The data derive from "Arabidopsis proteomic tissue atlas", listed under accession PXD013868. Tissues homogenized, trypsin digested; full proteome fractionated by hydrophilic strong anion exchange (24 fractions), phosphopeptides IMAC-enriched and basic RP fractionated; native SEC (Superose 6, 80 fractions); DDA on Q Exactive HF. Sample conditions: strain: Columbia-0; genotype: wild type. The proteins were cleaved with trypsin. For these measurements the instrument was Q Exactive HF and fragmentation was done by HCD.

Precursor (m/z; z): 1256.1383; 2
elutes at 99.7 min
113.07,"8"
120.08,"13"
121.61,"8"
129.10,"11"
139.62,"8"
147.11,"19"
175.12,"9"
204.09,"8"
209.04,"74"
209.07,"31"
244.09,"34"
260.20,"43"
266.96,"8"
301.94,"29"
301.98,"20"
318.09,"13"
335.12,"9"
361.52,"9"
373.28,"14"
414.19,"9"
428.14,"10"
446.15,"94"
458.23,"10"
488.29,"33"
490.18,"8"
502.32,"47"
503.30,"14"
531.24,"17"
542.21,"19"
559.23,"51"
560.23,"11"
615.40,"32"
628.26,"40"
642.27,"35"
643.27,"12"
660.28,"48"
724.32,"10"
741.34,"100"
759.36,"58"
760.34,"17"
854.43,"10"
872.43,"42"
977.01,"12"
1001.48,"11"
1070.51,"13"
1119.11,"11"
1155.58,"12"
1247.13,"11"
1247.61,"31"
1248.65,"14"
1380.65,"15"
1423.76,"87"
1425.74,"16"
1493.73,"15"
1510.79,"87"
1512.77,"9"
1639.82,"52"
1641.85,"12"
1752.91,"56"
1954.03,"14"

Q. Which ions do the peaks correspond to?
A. 147.11 (y(1)+) | 260.20 (y(2)+) | 373.28 (y(3)+) | 502.32 (y(4)+) | 615.40 (y(5)+) | 1423.76 (y(12)+) | 1510.79 (y(13)+) | 1639.82 (y(14)+) | 1752.91 (y(15)+) | 977.01 (y(17)++) | 318.09 (b(3)+) | 446.15 (b(4)+) | 559.23 (b(5)+) | 660.28 (b(6)+) | 759.36 (b(7)+) | 872.43 (b(8)+) | 1001.48 (b(9)+) | 129.10 (y(1)-H2O+) | 428.14 (b(4)-H2O+) | 542.21 (b(5)-NH3+) | 642.27 (b(6)-H2O+) | 643.27 (b(6)-NH3+) | 741.34 (b(7)-H2O+) | 854.43 (b(8)-H2O+) | 1070.51 (b(10)-H2O+) | 760.34 (b(14)-H2O++) | 531.24 (a(5)+) | 1247.13 (precursor-H2O++) | 1247.61 (precursor-NH3++) | 244.09 (int. DQ)

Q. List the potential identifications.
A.
1. SDDQITVIESPHQSDLMIELIK [99%]

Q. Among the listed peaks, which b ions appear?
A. b3, b4, b5, b6, b7, b8 and b9.